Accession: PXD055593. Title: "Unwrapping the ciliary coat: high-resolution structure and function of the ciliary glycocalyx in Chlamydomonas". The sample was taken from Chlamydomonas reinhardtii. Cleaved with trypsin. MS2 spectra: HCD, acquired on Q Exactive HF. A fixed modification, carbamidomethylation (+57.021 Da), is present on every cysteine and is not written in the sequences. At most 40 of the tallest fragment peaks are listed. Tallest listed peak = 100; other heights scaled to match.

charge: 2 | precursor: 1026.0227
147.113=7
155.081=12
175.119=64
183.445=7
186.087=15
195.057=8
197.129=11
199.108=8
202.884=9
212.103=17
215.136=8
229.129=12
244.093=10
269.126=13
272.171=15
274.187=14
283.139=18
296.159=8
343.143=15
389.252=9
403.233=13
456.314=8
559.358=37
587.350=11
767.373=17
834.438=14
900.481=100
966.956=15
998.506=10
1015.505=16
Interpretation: GGAAAGPPGGMLVDPEDGILTR
Posterior probability: 0.90
Other contenders: none close
Modified residues: none | Chemical formula: C87H143N25O30S | Error: +7.6 ppm | Bond coverage: 6 of 21 | Protein: Kinesin motor domain-containing protein (CHLRE_10g424300v5, A0A2K3D9E0) | Protein's organism: Chlamydomonas reinhardtii | Measured neutral mass: 2050.031 Da | Residues the ladder does not order: G1-A3, A4-V13, P15-D17, G18-I19, L20-T21
Matched peaks:
ion	m/z
y1	175.119
y3	389.252
y5	559.358
y8	900.481
y9	1015.505
b3	186.087
int GP	155.081
int PGG	212.103
int PGGM	343.143